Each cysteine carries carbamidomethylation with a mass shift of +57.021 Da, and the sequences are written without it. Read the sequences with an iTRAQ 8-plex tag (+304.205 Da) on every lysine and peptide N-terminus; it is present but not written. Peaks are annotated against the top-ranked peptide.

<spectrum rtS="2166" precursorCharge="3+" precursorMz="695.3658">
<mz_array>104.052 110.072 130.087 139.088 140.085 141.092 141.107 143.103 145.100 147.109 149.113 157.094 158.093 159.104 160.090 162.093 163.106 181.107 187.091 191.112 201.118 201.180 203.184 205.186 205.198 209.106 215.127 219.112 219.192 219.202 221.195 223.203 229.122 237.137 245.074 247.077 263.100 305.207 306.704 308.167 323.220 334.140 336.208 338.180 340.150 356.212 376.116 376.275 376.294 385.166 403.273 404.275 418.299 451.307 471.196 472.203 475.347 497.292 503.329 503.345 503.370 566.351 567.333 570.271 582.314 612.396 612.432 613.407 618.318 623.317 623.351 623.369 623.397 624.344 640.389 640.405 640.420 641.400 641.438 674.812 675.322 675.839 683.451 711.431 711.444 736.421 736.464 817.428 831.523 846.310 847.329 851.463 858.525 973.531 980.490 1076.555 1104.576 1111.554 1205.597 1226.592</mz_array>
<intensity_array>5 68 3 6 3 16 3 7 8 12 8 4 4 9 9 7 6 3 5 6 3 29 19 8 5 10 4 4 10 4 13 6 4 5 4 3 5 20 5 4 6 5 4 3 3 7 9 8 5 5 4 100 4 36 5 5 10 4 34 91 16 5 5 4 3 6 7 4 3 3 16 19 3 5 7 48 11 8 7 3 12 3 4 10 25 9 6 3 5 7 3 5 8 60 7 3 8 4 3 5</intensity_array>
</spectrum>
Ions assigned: 566.351 y2, 623.369 y3, 736.464 y4, 851.463 y5, 1111.554 y7, 1226.592 y8, 404.275 b1, 503.345 b2, 640.405 b3, 711.444 b4, 858.525 b5, 973.531 b6, 1104.576 b7, 475.347 a2, 683.451 a4, 219.112 int(AF), 245.074 int(ED), 263.100 int(FD), 334.140 int(AFD), 376.116 int(DME), 471.196 int(HAFD), 104.052 immonium M, 110.072 immonium H
Best candidate: VVHAFDMEDLGDK (99%)
Formula: C78[13C]14H146N22[15N]2O28S; Precursor mass error: -5.5 ppm; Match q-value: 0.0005; Stretches of unproven order: D12-K13

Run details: This sample is of Mus musculus origin. Sample details: material: cultured fibroblast cells; time: 24 h treatment; medium: DMEM with 10% fetal bovine serum; mixed in run: normal NIH-3T3 and Ras-transformed NIH-3T3 cells treated with vehicle (DMSO), geldanamycin, PU-H71 or pochoxime A. The protein sample was treated with trypsin for digestion. Analysis was carried out on TripleTOF 5600.